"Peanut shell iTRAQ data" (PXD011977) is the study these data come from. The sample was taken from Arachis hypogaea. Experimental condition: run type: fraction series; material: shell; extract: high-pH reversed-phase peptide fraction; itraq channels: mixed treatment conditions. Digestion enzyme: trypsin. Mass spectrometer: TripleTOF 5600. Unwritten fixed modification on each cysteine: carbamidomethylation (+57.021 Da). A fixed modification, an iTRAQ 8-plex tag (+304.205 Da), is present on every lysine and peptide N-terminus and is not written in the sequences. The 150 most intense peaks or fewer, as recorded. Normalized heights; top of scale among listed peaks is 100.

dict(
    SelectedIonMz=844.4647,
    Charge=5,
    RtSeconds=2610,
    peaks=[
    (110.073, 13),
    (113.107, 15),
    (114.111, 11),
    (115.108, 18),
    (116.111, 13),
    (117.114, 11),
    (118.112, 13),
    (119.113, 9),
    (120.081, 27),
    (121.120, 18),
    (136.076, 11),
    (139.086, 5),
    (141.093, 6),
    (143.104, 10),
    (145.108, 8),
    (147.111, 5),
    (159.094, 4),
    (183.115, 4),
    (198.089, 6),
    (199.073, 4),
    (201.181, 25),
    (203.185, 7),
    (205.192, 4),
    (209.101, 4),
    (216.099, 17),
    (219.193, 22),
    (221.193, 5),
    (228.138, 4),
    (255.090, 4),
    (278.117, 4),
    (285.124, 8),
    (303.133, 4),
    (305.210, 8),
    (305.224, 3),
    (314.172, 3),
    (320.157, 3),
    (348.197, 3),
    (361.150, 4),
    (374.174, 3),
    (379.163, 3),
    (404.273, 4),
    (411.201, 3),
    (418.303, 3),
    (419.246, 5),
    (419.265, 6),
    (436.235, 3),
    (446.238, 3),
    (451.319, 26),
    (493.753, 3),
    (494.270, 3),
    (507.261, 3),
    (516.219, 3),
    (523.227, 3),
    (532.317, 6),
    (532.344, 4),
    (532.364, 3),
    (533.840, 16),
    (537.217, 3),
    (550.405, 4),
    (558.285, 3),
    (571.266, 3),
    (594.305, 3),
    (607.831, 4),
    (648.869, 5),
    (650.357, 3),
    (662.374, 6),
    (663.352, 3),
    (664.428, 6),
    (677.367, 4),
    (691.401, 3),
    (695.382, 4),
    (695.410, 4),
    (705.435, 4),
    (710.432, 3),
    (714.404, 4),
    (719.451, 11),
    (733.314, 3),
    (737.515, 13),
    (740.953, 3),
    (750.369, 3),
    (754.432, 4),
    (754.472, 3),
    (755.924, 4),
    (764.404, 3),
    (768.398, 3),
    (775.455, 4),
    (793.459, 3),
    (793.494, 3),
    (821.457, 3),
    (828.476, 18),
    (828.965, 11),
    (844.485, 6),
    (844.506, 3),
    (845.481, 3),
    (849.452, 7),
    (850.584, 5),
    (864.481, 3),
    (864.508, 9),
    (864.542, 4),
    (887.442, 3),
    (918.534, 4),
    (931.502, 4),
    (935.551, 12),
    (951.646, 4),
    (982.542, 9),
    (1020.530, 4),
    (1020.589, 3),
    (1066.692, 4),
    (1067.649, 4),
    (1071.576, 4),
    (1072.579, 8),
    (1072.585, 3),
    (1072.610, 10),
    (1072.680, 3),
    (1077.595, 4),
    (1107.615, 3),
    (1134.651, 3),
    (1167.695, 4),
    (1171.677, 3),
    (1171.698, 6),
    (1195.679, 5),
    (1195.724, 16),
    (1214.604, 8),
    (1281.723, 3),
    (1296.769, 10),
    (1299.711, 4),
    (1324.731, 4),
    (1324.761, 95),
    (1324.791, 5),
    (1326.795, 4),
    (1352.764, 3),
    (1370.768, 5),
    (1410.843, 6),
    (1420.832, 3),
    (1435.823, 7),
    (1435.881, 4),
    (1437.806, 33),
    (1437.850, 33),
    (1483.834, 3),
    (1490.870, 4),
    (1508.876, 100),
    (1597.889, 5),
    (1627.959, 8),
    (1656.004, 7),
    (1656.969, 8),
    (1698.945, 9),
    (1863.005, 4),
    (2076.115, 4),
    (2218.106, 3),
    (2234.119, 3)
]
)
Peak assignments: 451.319 y1+, 664.428 y3+, 793.459 y4+, 864.508 y5+, 935.551 y6+, 1072.610 y7+, 1171.677 y8+, 1299.711 y9+, 650.357 y9++, 1370.768 y10+, 1483.834 y11+, 1597.889 y12+, 1698.945 y13+, 931.502 y14++, 737.515 b1+, 850.584 b2+, 951.646 b3+, 1066.692 b4+, 533.840 b4++, 1195.724 b5+, 1324.761 b6+, 1437.850 b7+, 1508.876 b8+, 828.476 b9++, 775.455 y4-H2O+, 918.534 y6-NH3+, 1281.723 y9-H2O+, 1352.764 y10-H2O+, 677.367 y10-NH3++, 2218.106 y18-NH3+, 1420.832 b7-NH3+, 710.432 b7-H2O++, 1490.870 b8-H2O+, 1296.769 a6+, 198.089 internal SQ-H2O, 216.099 internal SQ, 314.172 internal EIA, 361.150 internal TNY-H2O, 379.163 internal TNY, 110.073 Imm-H, 136.076 Imm-Y, 305.210 whole tag, 113.107 reporter ion, 114.111 reporter ion, 115.108 reporter ion, 116.111 reporter ion, 117.114 reporter ion, 118.112 reporter ion, 119.113 reporter ion, 121.120 reporter ion
Top candidate: KLTDEEIAFISQSATNYTNLAQVHAAENVK
Conf.: 0.99
Also possible: nothing close
Modifications: only the fixed ones; Elemental formula: C165[13C]21H301N48[15N]3O59; Calculated monoisotopic mass: 4217.2736 Da; Error: +3.2 ppm; Intensity explained: 54%; Backbone bonds with an ion: 22 of 29; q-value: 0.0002; From protein: Gamma carbonic anhydrase 1 (Ahy_B06g086132, A0A444YWV3); Position in protein: 191-220; Measured neutral mass: 4217.287 Da; Residues whose order the peaks leave open: I10-N16, N28-V29